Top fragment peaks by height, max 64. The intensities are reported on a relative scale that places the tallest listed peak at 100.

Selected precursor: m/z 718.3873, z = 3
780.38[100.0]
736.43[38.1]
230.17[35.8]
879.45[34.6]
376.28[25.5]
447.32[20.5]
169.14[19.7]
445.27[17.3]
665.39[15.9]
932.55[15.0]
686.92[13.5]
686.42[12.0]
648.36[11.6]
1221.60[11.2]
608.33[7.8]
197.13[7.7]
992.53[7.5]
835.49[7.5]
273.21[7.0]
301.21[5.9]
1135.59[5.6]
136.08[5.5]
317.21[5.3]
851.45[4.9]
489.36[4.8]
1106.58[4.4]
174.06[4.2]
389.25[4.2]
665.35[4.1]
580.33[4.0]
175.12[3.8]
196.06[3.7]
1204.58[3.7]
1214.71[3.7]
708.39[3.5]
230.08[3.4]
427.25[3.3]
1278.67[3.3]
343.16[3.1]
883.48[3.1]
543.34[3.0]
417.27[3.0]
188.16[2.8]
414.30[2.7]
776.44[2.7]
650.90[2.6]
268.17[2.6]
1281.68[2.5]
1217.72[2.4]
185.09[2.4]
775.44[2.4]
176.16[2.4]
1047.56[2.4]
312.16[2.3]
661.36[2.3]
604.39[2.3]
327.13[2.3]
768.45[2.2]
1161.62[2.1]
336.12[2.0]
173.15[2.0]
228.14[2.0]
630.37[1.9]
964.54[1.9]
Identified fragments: 376.28: y1 | 447.32: y2 | 665.39: y3 | 736.43: y4 | 835.49: y5 | 932.55: y6 | 1161.62: y8 | 317.21: b1 | 445.27: b2 | 608.33: b3 | 665.35: b4 | 780.38: b5 | 879.45: b6 | 992.53: b7 | 1106.58: b8 | 1221.60: b9 | 648.36: y3-NH3 | 427.25: b2-H2O | 1204.58: b9-NH3 | 417.27: a2 | 580.33: a3 | 851.45: a6 | 964.54: a7 | 169.14: int. PV-CO | 197.13: int. PV | 228.14: int. IN | 230.08: int. ND | 268.17: int. PVA | 312.16: int. DPV | 327.13: int. NDP | 336.12: int. YGD | 343.16: int. IND | 136.08: imm Y | 230.17: whole tag
Best match: (+229.16)-SQYGDVINDPVAW(+31.99)AK(+229.16) (confidence 90%)
Chemical formula: C91[13C]8H151N21[15N]2O30; Calculated monoisotopic mass: 2152.1206 Da; Error: +9.0 ppm; Share of listed intensity explained: 79%; Cleavages seen: 14 of 14; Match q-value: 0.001; Taxon: Desulfitobacterium hafniense; Precursor neutral mass: 2152.140 Da

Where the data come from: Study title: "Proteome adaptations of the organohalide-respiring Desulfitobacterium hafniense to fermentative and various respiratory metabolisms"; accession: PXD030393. In terms of species, the sample is from Desulfitobacterium hafniense DCB-2. Sample conditions: strain: DCB-2; material: cells; extract: OFF-Gel peptide fraction; fraction: 01. Protease: trypsin. Instrument: Orbitrap Fusion Lumos; fragmentation: HCD.